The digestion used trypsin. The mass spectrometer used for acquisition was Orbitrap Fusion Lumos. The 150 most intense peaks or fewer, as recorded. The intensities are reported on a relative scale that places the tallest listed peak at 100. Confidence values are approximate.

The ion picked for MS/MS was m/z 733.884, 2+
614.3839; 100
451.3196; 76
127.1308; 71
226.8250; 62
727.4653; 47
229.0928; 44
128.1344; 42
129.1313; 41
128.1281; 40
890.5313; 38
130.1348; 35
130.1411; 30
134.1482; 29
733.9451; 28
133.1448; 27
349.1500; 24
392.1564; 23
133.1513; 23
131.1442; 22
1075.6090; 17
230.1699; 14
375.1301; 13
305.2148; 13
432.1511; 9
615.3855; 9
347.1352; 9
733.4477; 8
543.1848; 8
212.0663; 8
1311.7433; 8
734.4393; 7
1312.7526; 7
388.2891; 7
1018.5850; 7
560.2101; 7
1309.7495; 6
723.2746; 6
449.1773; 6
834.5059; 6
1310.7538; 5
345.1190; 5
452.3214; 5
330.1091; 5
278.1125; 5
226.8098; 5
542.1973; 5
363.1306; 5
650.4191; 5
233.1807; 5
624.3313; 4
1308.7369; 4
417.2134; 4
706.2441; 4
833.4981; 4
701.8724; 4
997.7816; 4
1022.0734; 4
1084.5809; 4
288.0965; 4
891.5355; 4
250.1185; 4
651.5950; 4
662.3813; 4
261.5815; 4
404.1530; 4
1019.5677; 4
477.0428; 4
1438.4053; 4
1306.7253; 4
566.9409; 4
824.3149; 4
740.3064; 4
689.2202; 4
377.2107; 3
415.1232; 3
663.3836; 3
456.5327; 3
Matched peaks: reporter ion (127.1308) | reporter ion (128.1281) | reporter ion (128.1344) | reporter ion (129.1313) | reporter ion (130.1348) | reporter ion (130.1411) | reporter ion (131.1442) | reporter ion (133.1448) | reporter ion (133.1513) | reporter ion (134.1482) | b2-NH3 (212.0663) | b2 (229.0928) | int NY-CO (250.1185) | int NY (278.1125) | intact tag (305.2148) | int YGQ (349.1500) | b3-NH3 (375.1301) | b3 (392.1564) | b4-NH3 (432.1511) | b4 (449.1773) | y1 (451.3196) | y1 iso1 (452.3214) | b5-NH3 (560.2101) | y2 (614.3839) | y2 iso1 (615.3855) | b6-NH3 (723.2746) | y3 (727.4653) | b6 (740.3064) | y4 (890.5313) | y4 iso1 (891.5355) | y5 (1018.5850) | y6 (1075.6090)
Top hit: NNYGQYLYK[+304.2071]
ID confidence: near certain, 99%
PTMs: a TMTpro tag on K9
Formula: C62[13C]7H100N14[15N]2O19
Cleavages seen: 7 of 8
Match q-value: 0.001
Precursor neutral mass: 1465.753 Da
Order taken from the database: none